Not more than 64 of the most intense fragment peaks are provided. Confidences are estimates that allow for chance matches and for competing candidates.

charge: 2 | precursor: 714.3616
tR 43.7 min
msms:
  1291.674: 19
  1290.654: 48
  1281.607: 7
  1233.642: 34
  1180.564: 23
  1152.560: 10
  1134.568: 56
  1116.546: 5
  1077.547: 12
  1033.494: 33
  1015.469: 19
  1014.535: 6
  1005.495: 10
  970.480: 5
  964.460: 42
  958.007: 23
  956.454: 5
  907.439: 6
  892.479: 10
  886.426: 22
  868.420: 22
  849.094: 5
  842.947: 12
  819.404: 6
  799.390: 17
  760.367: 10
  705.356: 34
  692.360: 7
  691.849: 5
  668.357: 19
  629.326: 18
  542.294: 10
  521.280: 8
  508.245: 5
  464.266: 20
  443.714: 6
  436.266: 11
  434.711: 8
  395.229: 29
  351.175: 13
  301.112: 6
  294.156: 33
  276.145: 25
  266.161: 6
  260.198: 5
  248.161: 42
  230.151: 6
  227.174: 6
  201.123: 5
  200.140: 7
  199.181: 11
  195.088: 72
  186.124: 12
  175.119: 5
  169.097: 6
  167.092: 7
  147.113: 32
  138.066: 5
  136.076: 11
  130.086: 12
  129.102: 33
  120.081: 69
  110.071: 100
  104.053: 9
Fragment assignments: 104.053 -> M immonium | 110.071 -> H immonium | 120.081 -> F immonium | 129.102 -> y(1)-H2O | 130.086 -> y(1)-NH3 | 147.113 -> y(1) | 167.092 -> a(2) | 195.088 -> b(2) | 230.151 -> y(2)-H2O | 248.161 -> y(2) | 266.161 -> a(3) | 276.145 -> b(3)-H2O | 294.156 -> b(3) | 351.175 -> b(4) | 395.229 -> y(3) | 434.711 -> b(9)-H2O^2 | 436.266 -> a(5) | 443.714 -> b(9)^2 | 464.266 -> b(5) | 508.245 -> b(10)-H2O^2 | 521.280 -> b(6) | 542.294 -> y(4) | 629.326 -> y(5) | 668.357 -> b(7) | 705.356 -> precursor-H2O^2 | 760.367 -> y(6) | 799.390 -> b(8) | 868.420 -> b(9)-H2O | 886.426 -> b(9) | 907.439 -> y(7) | 964.460 -> y(8) | 1005.495 -> a(10) | 1033.494 -> b(10) | 1077.547 -> y(9) | 1116.546 -> y(10)-H2O | 1134.568 -> y(10) | 1152.560 -> a(11) | 1180.564 -> b(11) | 1233.642 -> y(11) | 1281.607 -> b(12) | 1290.654 -> y(12)
Proposed peptide: HGVGLGFMSFFTK (99%)
Modified residues: none
Theoretical neutral mass: 1426.7067 Da
Error: +1.3 ppm
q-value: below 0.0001
From protein: Dihydrolipoyllysine-residue succinyltransferase component of 2-oxoglutarate dehydrogenase complex (Celly_1821, F0RC10)
Position in protein: 221-233
Organism: Cellulophaga lytica
Neutral mass: 1426.709 Da
Residues whose order the peaks leave open: none

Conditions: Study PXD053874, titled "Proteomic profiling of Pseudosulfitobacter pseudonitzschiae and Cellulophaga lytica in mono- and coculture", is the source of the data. Species listed for the study: Cellulophaga lytica and Pseudosulfitobacter pseudonitzschiae. The protease used was trypsin. Instrument: Orbitrap Exploris 480, HCD.